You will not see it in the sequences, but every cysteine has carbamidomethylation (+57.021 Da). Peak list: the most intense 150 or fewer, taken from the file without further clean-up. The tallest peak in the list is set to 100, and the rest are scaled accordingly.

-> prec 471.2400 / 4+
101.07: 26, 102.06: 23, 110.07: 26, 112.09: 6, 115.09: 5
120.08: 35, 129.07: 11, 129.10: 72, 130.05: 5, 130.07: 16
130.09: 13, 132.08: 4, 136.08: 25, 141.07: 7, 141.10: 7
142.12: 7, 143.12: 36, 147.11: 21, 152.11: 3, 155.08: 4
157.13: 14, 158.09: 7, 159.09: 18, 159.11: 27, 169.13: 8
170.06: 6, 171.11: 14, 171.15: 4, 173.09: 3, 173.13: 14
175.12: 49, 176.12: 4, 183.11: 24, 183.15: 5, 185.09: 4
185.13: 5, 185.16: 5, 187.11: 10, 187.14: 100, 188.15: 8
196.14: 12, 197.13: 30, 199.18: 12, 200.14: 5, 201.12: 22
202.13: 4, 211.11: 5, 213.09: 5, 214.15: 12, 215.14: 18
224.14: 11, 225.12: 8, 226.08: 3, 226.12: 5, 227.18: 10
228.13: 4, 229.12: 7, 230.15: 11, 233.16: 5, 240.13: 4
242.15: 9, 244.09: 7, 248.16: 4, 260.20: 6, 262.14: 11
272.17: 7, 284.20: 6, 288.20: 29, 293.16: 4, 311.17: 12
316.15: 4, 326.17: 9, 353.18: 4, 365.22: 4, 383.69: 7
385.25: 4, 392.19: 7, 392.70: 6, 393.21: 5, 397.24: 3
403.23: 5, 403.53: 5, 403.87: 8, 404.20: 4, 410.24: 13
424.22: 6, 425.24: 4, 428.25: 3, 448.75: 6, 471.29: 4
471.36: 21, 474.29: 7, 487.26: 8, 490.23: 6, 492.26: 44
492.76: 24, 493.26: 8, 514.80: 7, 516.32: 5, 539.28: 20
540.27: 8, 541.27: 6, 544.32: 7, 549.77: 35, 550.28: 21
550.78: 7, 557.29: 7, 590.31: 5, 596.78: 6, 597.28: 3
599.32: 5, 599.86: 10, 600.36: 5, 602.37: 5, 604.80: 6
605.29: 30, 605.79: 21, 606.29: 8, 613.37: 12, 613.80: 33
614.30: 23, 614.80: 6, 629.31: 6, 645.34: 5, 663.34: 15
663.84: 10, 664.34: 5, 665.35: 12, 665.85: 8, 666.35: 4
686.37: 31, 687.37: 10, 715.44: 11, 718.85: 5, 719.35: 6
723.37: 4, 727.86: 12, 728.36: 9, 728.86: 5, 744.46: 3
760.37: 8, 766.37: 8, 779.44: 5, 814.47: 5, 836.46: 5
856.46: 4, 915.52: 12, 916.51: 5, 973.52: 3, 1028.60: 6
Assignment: QLSVEVQDSIHRWER
ID confidence: 90%
Intensity explained: 36%
Backbone bonds with an ion: 8 of 14
Organism: Homo sapiens
Residues whose order the peaks leave open: Q1-L2, S3-V4, I10-E14
Fragment ions:
101.07 a1
102.06 Imm-E
110.07 Imm-H
112.09 Imm-R-NH3
158.09 y1-NH3
159.09 Imm-W
175.12 y1
176.12 y1 iso1
214.15 a2
224.14 b2-H2O
225.12 b2-NH3
242.15 b2
311.17 b3-H2O
316.15 SVE internal
383.69 y5-NH3(2+)
410.24 b4-H2O
428.25 b4
448.75 y6(2+)
492.26 y7(2+)
492.76 y7(2+) iso1
493.26 y7(2+) iso2
539.28 b5-H2O
540.27 b5-NH3
549.77 y8(2+)
550.28 y8(2+) iso1
550.78 y8(2+) iso2
557.29 b5
604.80 y9-H2O(2+)
605.29 y9-NH3(2+)
605.79 y9-NH3(2+) iso1
606.29 y9-NH3(2+) iso2
613.80 y9(2+)
614.30 y9(2+) iso1
614.80 y9(2+) iso2
629.31 y4-NH3
663.34 y10(2+)
663.84 y10(2+) iso1
664.34 y10(2+) iso2
718.85 y11-H2O(2+)
719.35 y11-NH3(2+)
727.86 y11(2+)
728.36 y11(2+) iso1
728.86 y11(2+) iso2
766.37 y5-NH3

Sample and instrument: Taxonomy: Homo sapiens. Sample conditions: material: peripheral blood mononuclear cells; treatment: inflammatory stimulation plus dexamethasone; extract: cytoplasmic proteins. For digestion, trypsin was used. Fragmentation mode: HCD.